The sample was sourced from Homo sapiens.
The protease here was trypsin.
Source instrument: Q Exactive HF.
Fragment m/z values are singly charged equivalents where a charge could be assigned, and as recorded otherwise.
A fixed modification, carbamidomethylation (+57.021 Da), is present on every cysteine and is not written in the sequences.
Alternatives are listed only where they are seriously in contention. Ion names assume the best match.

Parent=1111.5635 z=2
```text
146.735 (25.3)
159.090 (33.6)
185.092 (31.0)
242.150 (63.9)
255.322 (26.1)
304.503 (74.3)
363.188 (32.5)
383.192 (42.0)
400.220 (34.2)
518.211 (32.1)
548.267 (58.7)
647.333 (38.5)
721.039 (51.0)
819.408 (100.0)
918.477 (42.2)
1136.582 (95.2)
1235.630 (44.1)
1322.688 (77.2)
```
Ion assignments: 819.408: y8 | 1136.582: y11 | 1322.688: y13 | 242.150: b2 | 548.267: y5 | 918.477: y9 | 383.192: b4-17 | 647.333: y6 | 400.220: b4 | 363.188: y3
Sequences that fit:
1) IQSALEEESVFAVTAVNASEK | 90%
Monoisotopic mass: 2221.1114 Da | Precursor mass error: +0.5 ppm | Share of listed intensity explained: 65% | Bonds covered: 9 of 20 | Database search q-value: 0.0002 | Observed mass: 2221.112 Da | Order taken from the database: I1-Q2, S3-A4, L5-E8, S9-V10, F11-A12, T14-A15, N17-A18, S19-K21